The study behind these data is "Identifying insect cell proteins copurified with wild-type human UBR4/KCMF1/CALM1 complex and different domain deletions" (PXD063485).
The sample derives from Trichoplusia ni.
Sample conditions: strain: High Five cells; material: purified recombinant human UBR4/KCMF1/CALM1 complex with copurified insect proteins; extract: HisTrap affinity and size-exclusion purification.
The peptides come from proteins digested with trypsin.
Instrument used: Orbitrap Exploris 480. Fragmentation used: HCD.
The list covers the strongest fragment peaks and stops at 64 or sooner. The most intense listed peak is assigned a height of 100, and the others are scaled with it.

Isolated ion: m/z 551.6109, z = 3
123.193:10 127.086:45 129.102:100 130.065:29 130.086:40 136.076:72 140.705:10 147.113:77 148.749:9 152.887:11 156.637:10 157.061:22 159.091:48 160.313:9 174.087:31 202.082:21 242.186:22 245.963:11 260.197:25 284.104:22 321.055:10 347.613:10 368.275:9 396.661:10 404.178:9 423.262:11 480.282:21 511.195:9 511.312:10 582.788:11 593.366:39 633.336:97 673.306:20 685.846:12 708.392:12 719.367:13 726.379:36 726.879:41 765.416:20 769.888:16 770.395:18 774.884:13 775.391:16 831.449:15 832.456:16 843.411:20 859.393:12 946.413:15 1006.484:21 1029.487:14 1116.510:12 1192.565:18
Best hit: NSWGRTWGDLGYIK
How sure: secure
Close rivals: -
Modifications: none; Elemental formula: C76H109N21O21; Precursor mass error: +0.1 ppm; Intensity explained: 61%; Cleavages seen: 10 of 13; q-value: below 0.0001; Order taken from the database: G4-W7
Labelled peaks: [(147.113, "y1"), (260.197, "y2"), (423.262, "y3"), (480.282, "y4"), (593.366, "y5"), (708.392, "y6"), (765.416, "y7"), (633.336, "y11^2"), (726.379, "y12^2"), (769.888, "y13^2"), (202.082, "b2"), (129.102, "y1-H2O"), (130.086, "y1-NH3"), (242.186, "y2-H2O"), (174.087, "a2"), (136.076, "Y immonium"), (159.091, "W immonium"), (726.879, "y12^2 13C"), (770.395, "y13^2 13C")]